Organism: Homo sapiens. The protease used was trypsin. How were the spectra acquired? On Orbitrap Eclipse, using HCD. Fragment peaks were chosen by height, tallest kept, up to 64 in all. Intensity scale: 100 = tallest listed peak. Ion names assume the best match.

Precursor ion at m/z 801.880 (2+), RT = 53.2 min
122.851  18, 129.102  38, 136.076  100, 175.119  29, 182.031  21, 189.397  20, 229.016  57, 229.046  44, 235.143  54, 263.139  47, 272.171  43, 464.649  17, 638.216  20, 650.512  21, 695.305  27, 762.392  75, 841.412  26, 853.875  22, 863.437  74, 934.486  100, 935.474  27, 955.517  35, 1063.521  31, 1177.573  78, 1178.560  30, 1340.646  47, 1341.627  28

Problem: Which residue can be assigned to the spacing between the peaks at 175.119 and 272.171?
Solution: Taking the difference yields 97.052, in agreement with proline (P), residue mass 97.053.

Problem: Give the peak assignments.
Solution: 136.076 = imm(Y) | 175.119 = y1 | 235.143 = a2 | 263.139 = b2 | 272.171 = y2 | 762.392 = y7 | 863.437 = y8 | 934.486 = y9 | 1063.521 = y10 | 1177.573 = y11 | 1340.646 = y12

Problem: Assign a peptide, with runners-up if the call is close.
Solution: VYYNEATGGNYVPR
Probability correct: 99%

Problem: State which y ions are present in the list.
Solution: y1, y2, y7, y8, y9, y10, y11 and y12.

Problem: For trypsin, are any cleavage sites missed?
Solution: None present.

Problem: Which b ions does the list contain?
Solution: b2.